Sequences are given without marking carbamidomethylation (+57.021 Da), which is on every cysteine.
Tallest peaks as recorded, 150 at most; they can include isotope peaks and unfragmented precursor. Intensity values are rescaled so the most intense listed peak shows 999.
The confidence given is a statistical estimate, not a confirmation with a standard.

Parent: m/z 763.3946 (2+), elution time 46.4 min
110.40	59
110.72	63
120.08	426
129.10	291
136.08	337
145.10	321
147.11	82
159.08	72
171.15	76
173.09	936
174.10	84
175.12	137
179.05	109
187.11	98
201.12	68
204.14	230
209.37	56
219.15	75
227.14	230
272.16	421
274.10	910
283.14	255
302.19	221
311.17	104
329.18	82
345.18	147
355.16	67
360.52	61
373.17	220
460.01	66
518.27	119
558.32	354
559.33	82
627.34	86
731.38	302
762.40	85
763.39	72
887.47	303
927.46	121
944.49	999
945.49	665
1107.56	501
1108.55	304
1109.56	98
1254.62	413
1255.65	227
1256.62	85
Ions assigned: 175.12 = y1 +R, 518.27 = y4 +TQN, 731.38 = y6 +NV, 887.47 = y8 +GV, 944.49 = y9 +G, 1107.56 = y10 +Y, 1254.62 = y11 +F, 173.09 = b2 +TA, 272.16 = b3 +V, 927.46 = y9-17, 145.10 = a2, 763.39 = p^2, 201.12 = internal VT, 329.18 = internal VTQ, 120.08 = imm. F, 136.08 = imm. Y, 174.10 = b2 iso1
Peptide matches:
1. TAVFYGGVNVTQNR (99%)
Elemental formula: C67H104N20O21
Matched intensity: 51%
Cleavages seen: 8 of 13
Neutral mass: 1524.775 Da

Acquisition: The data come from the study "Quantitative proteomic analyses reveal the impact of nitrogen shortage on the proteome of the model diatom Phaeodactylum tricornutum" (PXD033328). Material from Phaeodactylum tricornutum was analysed. Experimental condition: strain: Pt1 CCMP2561; material: cells; time: 7 days. Digestion was done with trypsin. Acquired on Q Exactive HF with HCD.